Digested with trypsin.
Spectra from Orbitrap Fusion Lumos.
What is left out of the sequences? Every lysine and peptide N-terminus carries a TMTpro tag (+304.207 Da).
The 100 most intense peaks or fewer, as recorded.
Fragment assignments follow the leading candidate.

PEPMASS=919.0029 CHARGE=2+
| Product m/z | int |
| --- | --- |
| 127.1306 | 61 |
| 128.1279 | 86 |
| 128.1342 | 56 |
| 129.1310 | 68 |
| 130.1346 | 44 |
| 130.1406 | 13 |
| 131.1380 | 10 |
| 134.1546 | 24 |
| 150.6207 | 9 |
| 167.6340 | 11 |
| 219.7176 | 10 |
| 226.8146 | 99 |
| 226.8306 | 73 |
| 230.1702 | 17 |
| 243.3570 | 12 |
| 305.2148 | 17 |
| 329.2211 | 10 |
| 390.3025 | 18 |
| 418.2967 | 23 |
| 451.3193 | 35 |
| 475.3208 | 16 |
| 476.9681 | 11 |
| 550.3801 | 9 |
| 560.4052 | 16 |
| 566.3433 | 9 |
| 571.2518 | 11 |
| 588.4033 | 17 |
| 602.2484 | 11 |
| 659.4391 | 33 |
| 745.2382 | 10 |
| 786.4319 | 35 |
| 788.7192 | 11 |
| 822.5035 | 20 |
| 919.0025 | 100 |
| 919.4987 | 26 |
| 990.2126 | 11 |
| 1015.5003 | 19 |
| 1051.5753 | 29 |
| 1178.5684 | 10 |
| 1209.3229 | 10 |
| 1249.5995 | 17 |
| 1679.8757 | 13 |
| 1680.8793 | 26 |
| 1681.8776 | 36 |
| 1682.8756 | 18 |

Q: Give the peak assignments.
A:
mz,ion
451.3193,y1
566.3433,y2
786.4319,y4
1015.5003,y7
1178.5684,y8
1249.5995,y9
418.2967,b1
475.3208,b2
588.4033,b3
659.4391,b4
822.5035,b5
1051.5753,b8
390.3025,a1
560.4052,a3
919.0025,prec^2
305.2148,tag ion
127.1306,reporter ion
128.1279,reporter ion
128.1342,reporter ion
129.1310,reporter ion
130.1346,reporter ion
130.1406,reporter ion
131.1380,reporter ion
134.1546,reporter ion
919.4987,prec^2 M+1

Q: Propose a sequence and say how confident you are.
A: LGLAYGGDGYDK
Confidence: very strong

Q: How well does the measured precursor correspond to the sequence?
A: Calculated m/z 919.0030 implies an error of -0.1 ppm.

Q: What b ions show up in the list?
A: b1, b2, b3, b4, b5 and b8.

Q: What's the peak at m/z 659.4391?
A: m/z 659.4391 is labelled b4, which refers to the first 4 residues (LGLA), charge 1+.